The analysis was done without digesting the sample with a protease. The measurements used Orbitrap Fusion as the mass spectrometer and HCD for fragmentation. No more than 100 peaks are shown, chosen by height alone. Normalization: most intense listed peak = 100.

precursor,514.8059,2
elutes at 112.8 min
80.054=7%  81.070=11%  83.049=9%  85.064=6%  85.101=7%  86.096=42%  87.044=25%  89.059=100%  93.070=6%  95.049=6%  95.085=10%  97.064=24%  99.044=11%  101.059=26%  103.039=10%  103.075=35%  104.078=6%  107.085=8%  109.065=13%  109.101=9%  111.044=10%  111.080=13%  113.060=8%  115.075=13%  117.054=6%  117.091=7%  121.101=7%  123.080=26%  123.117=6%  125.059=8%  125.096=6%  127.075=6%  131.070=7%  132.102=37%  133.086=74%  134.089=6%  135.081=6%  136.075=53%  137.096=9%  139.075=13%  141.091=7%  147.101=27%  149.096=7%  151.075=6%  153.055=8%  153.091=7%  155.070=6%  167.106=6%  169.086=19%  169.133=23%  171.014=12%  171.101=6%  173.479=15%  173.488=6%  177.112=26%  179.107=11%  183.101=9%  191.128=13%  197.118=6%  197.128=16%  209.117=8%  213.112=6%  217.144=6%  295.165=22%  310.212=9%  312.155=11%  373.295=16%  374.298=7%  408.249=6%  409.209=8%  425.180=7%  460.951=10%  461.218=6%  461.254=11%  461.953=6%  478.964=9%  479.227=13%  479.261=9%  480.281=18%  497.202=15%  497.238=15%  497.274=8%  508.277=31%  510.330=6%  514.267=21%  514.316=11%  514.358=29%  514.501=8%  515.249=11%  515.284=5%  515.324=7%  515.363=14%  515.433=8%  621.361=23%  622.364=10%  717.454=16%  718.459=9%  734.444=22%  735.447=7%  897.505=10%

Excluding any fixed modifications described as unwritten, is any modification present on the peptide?
Reportable modification: yes; cyclisation to pyroglutamate on the N-terminus.

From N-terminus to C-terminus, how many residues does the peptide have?
Length: 9 residues.

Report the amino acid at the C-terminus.
It is leucine or isoleucine (L/I).

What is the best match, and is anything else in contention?
[Gln->pyro-Glu]-QLSPVLLYL, 99%

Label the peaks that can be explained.
| m/z | ion |
|---|---|
| 86.096 | imm(L/I) |
| 132.102 | y1 |
| 136.075 | imm(Y) |
| 197.128 | a2 |
| 295.165 | y2 |
| 310.212 | PVL internal |
| 312.155 | b3 |
| 408.249 | y3 |
| 409.209 | b4 |
| 480.281 | a5 |
| 508.277 | b5 |
| 621.361 | b6 |
| 622.364 | b6 M+1 |
| 717.454 | y6 |
| 718.459 | y6 M+1 |
| 734.444 | b7 |
| 735.447 | b7 M+1 |
| 897.505 | b8 |

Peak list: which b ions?
b3, b4, b5, b6, b7 and b8.